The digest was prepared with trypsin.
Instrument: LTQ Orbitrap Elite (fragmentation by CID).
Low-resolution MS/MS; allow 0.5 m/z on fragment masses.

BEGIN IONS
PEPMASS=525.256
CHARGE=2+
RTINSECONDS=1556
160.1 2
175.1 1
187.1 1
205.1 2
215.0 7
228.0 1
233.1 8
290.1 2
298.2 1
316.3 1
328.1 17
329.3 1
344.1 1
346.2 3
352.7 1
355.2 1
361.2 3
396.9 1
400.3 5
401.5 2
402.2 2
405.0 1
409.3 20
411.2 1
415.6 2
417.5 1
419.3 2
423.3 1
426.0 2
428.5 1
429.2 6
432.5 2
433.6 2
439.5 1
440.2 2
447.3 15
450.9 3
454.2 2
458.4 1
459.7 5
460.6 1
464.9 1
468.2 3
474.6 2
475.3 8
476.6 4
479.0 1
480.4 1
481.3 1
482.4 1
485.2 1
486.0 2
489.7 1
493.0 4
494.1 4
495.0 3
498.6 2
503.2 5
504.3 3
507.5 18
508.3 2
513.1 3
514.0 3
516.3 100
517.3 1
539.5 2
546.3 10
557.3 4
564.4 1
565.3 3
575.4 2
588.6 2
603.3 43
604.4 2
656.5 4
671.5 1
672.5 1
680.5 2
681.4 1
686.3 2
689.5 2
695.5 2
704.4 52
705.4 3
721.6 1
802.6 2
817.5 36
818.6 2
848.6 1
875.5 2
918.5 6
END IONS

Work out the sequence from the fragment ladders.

Precursor at m/z 525.256 and 2+, hence neutral mass 1048.497 Da.

Stepping through the y ions from the C-terminus, beginning from water plus a proton (19.018):
y? 361.2: +342.2 = a gap that could be R + W
y? 475.3: +114.1 = N
y? 546.3: +71.0 = A
y? 603.3: +57.0 = G
y? 704.4: +101.1 = T
y? 817.5: +113.1 = L/I
y? 918.5: +101.0 = T
Gap from the last y ion to MH+: 131.0 = M

b ladder, starting at 1.007 for a proton, read from the N-terminus:
b2 233.1: +232.1 = a gap that could be C + E, or M + T
b3 346.2: +113.1 = L/I
b4 447.3: +101.1 = T
b5 504.3: +57.0 = G

Result: MTLTGAN[342.2], incomplete where a mass is shown. Each L may be isoleucine.

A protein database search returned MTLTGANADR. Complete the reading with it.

ADR accounts for the 342.2 gap (calc. 342.165).
Calculated mass 1048.497 Da; observed 1048.497 Da.

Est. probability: 0.99
What each peak is: y3 +ADR (361.2); y4 +N (475.3); y5 +A (546.3); y6 +G (603.3); y7 +T (704.4); y8 +L (817.5); y8^2 (409.3); y9 +T (918.5); y9^2 (459.7); b2 +MT (233.1); b3 +L (346.2); b4 +T (447.3); b5 +G (504.3); b2-H2O (215.0); b3-H2O (328.1); b4-H2O (429.2); b6-H2O (557.3); a4 (419.3); precursor-H2O^2 (516.3); y6 13C (604.4); y7 13C (705.4); y8 13C (818.6)